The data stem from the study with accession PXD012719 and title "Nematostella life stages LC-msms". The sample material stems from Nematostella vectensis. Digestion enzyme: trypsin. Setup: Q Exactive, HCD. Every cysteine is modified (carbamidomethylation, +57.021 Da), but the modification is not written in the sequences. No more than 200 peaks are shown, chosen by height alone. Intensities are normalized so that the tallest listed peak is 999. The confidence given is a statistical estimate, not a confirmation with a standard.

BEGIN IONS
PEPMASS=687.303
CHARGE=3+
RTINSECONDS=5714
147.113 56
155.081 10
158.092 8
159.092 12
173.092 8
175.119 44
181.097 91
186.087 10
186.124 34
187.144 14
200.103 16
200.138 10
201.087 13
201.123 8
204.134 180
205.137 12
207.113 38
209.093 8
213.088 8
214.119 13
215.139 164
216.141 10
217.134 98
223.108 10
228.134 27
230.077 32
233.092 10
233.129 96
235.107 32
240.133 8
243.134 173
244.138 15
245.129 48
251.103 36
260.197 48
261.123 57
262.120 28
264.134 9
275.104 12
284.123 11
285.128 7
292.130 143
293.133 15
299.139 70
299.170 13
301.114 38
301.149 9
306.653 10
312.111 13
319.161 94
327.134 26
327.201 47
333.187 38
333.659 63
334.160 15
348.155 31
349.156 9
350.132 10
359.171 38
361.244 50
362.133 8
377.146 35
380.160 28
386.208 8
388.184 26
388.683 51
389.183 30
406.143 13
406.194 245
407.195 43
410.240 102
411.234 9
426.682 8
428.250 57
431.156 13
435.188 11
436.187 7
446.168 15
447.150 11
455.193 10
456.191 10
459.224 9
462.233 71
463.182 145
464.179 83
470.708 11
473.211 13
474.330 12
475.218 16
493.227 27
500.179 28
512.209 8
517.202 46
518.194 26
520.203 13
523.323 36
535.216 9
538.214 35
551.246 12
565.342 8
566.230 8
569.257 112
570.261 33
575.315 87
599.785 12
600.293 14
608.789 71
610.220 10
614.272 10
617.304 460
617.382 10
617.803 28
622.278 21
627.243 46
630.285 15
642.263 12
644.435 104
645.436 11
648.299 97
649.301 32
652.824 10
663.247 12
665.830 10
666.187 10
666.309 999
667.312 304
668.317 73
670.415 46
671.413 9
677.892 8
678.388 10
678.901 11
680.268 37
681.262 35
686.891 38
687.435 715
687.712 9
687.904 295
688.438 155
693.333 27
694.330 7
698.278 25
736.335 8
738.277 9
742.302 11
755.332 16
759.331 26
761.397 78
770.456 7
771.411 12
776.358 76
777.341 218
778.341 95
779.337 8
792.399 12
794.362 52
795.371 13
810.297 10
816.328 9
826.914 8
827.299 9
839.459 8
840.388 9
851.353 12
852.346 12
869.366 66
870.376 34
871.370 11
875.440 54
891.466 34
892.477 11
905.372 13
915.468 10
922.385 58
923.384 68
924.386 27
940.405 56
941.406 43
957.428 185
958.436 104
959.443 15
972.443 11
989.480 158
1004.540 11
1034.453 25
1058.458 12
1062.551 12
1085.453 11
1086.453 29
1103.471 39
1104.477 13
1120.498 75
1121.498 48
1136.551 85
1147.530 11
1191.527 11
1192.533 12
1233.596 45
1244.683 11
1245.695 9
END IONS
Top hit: LEYSFNDAYYQPYSDGK
Confidence: 99%
Modifications: none
Elemental formula: C95H126N20O32
Protein's organism: Nematostella vectensis
Stretches of unproven order: L1-E2, F5-D7, Y13-S14
Peaks accounted for:
* 147.11 = y_1
* 186.12 = y_2-H2O
* 204.13 = y_2
* 205.14 = y_2 isotope
* 207.11 = internal-SF-CO
* 215.14 = a_2
* 216.14 = a_2 isotope
* 223.11 = internal-YS-CO
* 230.08 = internal-ND
* 233.09 = internal-YS-H2O
* 233.13 = internal-PY-CO
* 235.11 = internal-SF
* 243.13 = b_2
* 244.14 = b_2 isotope
* 251.10 = internal-YS
* 261.12 = internal-PY
* 262.12 = internal-FN
* 264.13 = internal-YQ-CO
* 292.13 = internal-YQ
* 293.13 = internal-YQ isotope
* 299.14 = internal-YY-CO
* 301.11 = internal-NDA
* 301.15 = y_3-H2O
* 319.16 = y_3
* 327.13 = internal-YY
* 333.66 = y_6²⁺
* 334.16 = y_6²⁺ isotope
* 348.16 = internal-PYS
* 349.16 = internal-PYS isotope
* 350.13 = internal-DAY
* 377.15 = internal-FND
* 388.18 = b_3-H2O
* 388.68 = y_7-H2O²⁺
* 389.18 = internal-YQP
* 406.19 = b_3
* 407.20 = b_3 isotope
* 455.19 = internal-YYQ
* 463.18 = internal-PYSD
* 464.18 = internal-SFND
* 470.71 = y_8-NH3²⁺
* 475.22 = b_4-H2O
* 493.23 = b_4
* 520.20 = internal-PYSDG
* 551.25 = y_5-H2O
* 569.26 = y_5
* 570.26 = y_5 isotope
* 648.30 = y_6-H2O
* 649.30 = y_6-H2O isotope
* 666.31 = y_6
* 667.31 = y_6 isotope
* 668.32 = y_6 2nd isotope
* 736.34 = b_6-H2O
* 776.36 = y_7-H2O
* 777.34 = y_7-NH3
* 778.34 = y_7-NH3 isotope
* 794.36 = y_7
* 795.37 = y_7 isotope
* 851.35 = b_7-H2O
* 852.35 = b_7-NH3
* 869.37 = b_7
* 870.38 = b_7 isotope
* 922.39 = b_8-H2O
* 923.38 = b_8-NH3
* 924.39 = b_8-NH3 isotope
* 940.41 = b_8
* 941.41 = b_8 isotope
* 957.43 = y_8
* 958.44 = y_8 isotope
* 959.44 = y_8 2nd isotope
* 1085.45 = b_9-H2O
* 1103.47 = b_9
* 1104.48 = b_9 isotope
* 1120.50 = y_9
* 1121.50 = y_9 isotope
* 1191.53 = y_10
* 1192.53 = y_10 isotope